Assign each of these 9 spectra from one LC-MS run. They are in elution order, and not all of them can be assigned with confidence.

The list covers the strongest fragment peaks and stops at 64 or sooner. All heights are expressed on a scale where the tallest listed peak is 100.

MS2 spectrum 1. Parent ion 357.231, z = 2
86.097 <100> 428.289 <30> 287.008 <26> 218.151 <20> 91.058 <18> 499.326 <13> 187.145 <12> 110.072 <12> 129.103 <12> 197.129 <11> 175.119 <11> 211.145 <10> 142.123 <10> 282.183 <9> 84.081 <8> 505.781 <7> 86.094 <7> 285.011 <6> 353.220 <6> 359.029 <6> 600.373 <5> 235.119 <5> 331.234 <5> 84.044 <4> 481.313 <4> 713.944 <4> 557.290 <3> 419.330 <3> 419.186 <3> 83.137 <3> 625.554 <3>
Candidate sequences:
* LTAPLAK (prob. 0.60)
* LTAPIAK (prob. 0.35)
Assignments for the first candidate:
86.097 <100>[imm L/I] 428.289 <30>[y4] 287.008 <26>[?] 218.151 <20>[y2] 91.058 <18>[?] 499.326 <13>[y5] 187.145 <12>[a2] 110.072 <12>[?] 129.103 <12>[y1-H2O] 197.129 <11>[b2-H2O] 175.119 <11>[?] 211.145 <10>[PL internal] 142.123 <10>[?] 282.183 <9>[APL internal] 84.081 <8>[imm K-NH3] 505.781 <7>[?] 86.094 <7>[?] 285.011 <6>[?] 353.220 <6>[APLA internal] 359.029 <6>[?] 600.373 <5>[y6] 235.119 <5>[?] 331.234 <5>[y3] 84.044 <4>[?] 481.313 <4>[?] 713.944 <4>[?] 557.290 <3>[?] 419.330 <3>[?] 419.186 <3>[?] 83.137 <3>[?] 625.554 <3>[?]

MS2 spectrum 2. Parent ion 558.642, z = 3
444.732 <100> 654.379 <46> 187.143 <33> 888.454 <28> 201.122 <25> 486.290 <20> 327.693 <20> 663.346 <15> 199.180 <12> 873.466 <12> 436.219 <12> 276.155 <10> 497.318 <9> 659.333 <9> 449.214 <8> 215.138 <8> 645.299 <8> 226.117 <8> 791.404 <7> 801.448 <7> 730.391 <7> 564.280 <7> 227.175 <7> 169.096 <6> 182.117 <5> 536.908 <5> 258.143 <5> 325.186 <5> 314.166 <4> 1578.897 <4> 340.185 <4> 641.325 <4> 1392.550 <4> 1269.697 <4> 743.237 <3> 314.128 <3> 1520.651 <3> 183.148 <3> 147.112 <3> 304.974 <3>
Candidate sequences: no reliable match

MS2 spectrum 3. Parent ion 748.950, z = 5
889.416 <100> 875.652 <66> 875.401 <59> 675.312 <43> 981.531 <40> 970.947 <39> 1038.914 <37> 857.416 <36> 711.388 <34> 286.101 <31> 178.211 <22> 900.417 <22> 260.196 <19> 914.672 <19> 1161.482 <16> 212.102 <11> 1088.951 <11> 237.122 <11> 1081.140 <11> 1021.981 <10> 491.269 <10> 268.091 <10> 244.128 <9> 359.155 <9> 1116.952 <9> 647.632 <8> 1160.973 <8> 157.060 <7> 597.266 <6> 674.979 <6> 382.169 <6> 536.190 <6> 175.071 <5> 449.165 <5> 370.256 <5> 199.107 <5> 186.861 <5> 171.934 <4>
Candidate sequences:
* SGVDEDFHRGESAYDRYYGDPTNKPNPNLGEIK (prob. 0.60)
Assignments:
889.416 <100>[?] 875.652 <66>[?] 875.401 <59>[?] 675.312 <43>[?] 981.531 <40>[y9] 970.947 <39>[?] 1038.914 <37>[?] 857.416 <36>[?] 711.388 <34>[y13^2] 286.101 <31>[?] 178.211 <22>[?] 900.417 <22>[?] 260.196 <19>[y2] 914.672 <19>[?] 1161.482 <16>[?] 212.102 <11>[?] 1088.951 <11>[?] 237.122 <11>[?] 1081.140 <11>[?] 1021.981 <10>[?] 491.269 <10>[y9^2] 268.091 <10>[?] 244.128 <9>[b3] 359.155 <9>[b4] 1116.952 <9>[?] 647.632 <8>[?] 1160.973 <8>[?] 157.060 <7>[?] 597.266 <6>[?] 674.979 <6>[?] 382.169 <6>[?] 536.190 <6>[?] 175.071 <5>[?] 449.165 <5>[?] 370.256 <5>[?] 199.107 <5>[?] 186.861 <5>[?] 171.934 <4>[?]

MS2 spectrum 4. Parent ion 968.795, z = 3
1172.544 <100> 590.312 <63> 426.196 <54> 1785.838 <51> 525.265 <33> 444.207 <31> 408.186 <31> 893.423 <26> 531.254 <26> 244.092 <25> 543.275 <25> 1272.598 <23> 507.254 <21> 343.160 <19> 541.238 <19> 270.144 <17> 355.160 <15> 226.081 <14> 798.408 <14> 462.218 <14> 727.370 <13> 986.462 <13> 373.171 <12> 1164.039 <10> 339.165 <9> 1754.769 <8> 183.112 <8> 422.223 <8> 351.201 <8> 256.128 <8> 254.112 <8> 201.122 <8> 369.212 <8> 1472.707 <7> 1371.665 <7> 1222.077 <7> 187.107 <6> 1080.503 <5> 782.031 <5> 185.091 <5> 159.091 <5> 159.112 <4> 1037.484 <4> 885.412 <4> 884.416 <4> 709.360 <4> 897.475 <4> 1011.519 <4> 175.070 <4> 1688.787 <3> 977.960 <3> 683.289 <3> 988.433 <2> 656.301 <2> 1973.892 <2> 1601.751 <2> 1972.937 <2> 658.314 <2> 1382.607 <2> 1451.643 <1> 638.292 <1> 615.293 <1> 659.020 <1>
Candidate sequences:
* M[Oxidation]SVRAPSWLRC[Carbamidomethyl]GDDPPIGMVNSVMGR (prob. 0.55)
Assignments:
1172.544 <100>[y21^2] 590.312 <63>[?] 426.196 <54>[?] 1785.838 <51>[?] 525.265 <33>[?] 444.207 <31>[?] 408.186 <31>[?] 893.423 <26>[y8] 531.254 <26>[?] 244.092 <25>[?] 543.275 <25>[?] 1272.598 <23>[?] 507.254 <21>[?] 343.160 <19>[?] 541.238 <19>[?] 270.144 <17>[b3-CH4SO] 355.160 <15>[?] 226.081 <14>[?] 798.408 <14>[?] 462.218 <14>[?] 727.370 <13>[?] 986.462 <13>[?] 373.171 <12>[?] 1164.039 <10>[y21-NH3^2] 339.165 <9>[?] 1754.769 <8>[?] 183.112 <8>[?] 422.223 <8>[?] 351.201 <8>[?] 256.128 <8>[APS internal] 254.112 <8>[?] 201.122 <8>[?] 369.212 <8>[?] 1472.707 <7>[?] 1371.665 <7>[?] 1222.077 <7>[?] 187.107 <6>[?] 1080.503 <5>[y19^2] 782.031 <5>[?] 185.091 <5>[?] 159.091 <5>[imm W] 159.112 <4>[?] 1037.484 <4>[?] 885.412 <4>[?] 884.416 <4>[?] 709.360 <4>[?] 897.475 <4>[?] 1011.519 <4>[?] 175.070 <4>[?] 1688.787 <3>[?] 977.960 <3>[b17^2] 683.289 <3>[?] 988.433 <2>[?] 656.301 <2>[?] 1973.892 <2>[?] 1601.751 <2>[?] 1972.937 <2>[?] 658.314 <2>[?] 1382.607 <2>[?] 1451.643 <1>[?] 638.292 <1>[?] 615.293 <1>[?] 659.020 <1>[?]

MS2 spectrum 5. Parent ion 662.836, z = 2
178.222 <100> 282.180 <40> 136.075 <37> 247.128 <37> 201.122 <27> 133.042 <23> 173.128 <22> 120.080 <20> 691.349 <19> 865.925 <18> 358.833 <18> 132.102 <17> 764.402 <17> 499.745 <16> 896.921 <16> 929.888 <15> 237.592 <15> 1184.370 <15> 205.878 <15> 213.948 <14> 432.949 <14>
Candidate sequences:
* VTVLTGYDQTDI (prob. 0.80)
Assignments:
178.222 <100>[?] 282.180 <40>[b3-H2O] 136.075 <37>[imm Y] 247.128 <37>[y2] 201.122 <27>[b2] 133.042 <23>[?] 173.128 <22>[a2] 120.080 <20>[?] 691.349 <19>[?] 865.925 <18>[?] 358.833 <18>[?] 132.102 <17>[y1] 764.402 <17>[?] 499.745 <16>[?] 896.921 <16>[?] 929.888 <15>[?] 237.592 <15>[?] 1184.370 <15>[?] 205.878 <15>[?] 213.948 <14>[?] 432.949 <14>[?]

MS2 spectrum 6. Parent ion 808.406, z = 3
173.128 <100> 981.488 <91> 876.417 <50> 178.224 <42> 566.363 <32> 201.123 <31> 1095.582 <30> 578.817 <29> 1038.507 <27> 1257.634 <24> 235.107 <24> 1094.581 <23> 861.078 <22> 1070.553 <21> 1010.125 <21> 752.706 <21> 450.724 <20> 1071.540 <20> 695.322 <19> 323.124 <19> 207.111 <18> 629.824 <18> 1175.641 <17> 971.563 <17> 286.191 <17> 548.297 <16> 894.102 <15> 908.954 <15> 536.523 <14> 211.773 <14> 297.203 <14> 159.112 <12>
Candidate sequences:
* YALNPLGDTLRTDAQVSMAGMAK (prob. 0.60)
Assignments:
173.128 <100>[?] 981.488 <91>[y19^2] 876.417 <50>[y17^2] 178.224 <42>[?] 566.363 <32>[?] 201.123 <31>[y2-NH3] 1095.582 <30>[?] 578.817 <29>[?] 1038.507 <27>[y20^2] 1257.634 <24>[?] 235.107 <24>[b2] 1094.581 <23>[?] 861.078 <22>[?] 1070.553 <21>[?] 1010.125 <21>[?] 752.706 <21>[?] 450.724 <20>[?] 1071.540 <20>[?] 695.322 <19>[y7] 323.124 <19>[?] 207.111 <18>[a2] 629.824 <18>[?] 1175.641 <17>[?] 971.563 <17>[?] 286.191 <17>[?] 548.297 <16>[?] 894.102 <15>[?] 908.954 <15>[?] 536.523 <14>[?] 211.773 <14>[?] 297.203 <14>[?] 159.112 <12>[?]

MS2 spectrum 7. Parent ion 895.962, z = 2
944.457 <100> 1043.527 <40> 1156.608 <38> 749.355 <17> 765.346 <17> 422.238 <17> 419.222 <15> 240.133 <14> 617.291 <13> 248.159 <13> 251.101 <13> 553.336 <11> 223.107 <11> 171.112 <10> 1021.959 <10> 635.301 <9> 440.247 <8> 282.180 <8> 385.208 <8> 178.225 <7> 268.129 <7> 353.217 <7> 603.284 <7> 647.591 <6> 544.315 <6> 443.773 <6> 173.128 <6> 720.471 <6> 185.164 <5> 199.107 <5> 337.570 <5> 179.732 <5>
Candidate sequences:
* SYLDGVIVPVAMQENR (prob. 0.90)
Molecular formula: C78H127N21O25S
Backbone bonds with an ion: 4 of 15
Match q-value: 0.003
Protein's organism: Mycolicibacterium smegmatis
Order not shown by the fragments: S1-Y2, L3-V6, P9-R16
Assignments:
944.457 <100>[y8] 1043.527 <40>[y9] 1156.608 <38>[y10] 749.355 <17>[?] 765.346 <17>[?] 422.238 <17>[?] 419.222 <15>[?] 240.133 <14>[?] 617.291 <13>[b6-H2O] 248.159 <13>[?] 251.101 <13>[b2] 553.336 <11>[?] 223.107 <11>[a2] 171.112 <10>[VA internal] 1021.959 <10>[?] 635.301 <9>[b6] 440.247 <8>[?] 282.180 <8>[?] 385.208 <8>[LDGV internal] 178.225 <7>[?] 268.129 <7>[?] 353.217 <7>[?] 603.284 <7>[?] 647.591 <6>[?] 544.315 <6>[?] 443.773 <6>[?] 173.128 <6>[?] 720.471 <6>[?] 185.164 <5>[?] 199.107 <5>[?] 337.570 <5>[?] 179.732 <5>[?]

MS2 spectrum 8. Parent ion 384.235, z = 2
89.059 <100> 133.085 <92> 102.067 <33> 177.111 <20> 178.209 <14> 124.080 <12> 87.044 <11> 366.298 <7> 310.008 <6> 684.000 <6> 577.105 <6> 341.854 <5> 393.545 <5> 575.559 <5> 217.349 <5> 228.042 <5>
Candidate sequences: no peptide assigned

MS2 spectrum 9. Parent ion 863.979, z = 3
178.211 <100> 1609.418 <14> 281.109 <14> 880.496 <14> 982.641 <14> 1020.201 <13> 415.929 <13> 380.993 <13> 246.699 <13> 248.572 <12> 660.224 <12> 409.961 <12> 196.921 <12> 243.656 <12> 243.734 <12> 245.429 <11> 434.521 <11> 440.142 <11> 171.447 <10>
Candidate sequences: unknown

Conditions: The sample was sourced from Mycolicibacterium smegmatis. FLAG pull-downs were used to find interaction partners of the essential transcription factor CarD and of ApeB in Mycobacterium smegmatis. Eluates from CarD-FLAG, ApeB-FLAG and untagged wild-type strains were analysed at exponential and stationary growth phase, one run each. Recorded for this sample: material: cells; genotype: ApeB-FLAG; treatment: anhydrotetracycline induction; dose: 10 ng/mL anhydrotetracycline; time: stationary phase (24 h); medium: Middlebrook 7H9 with 0.2% glycerol and 0.05% Tween 80; extract: anti-FLAG immunoprecipitation eluate. The protease used was trypsin. These are HCD spectra acquired on Orbitrap Fusion Lumos.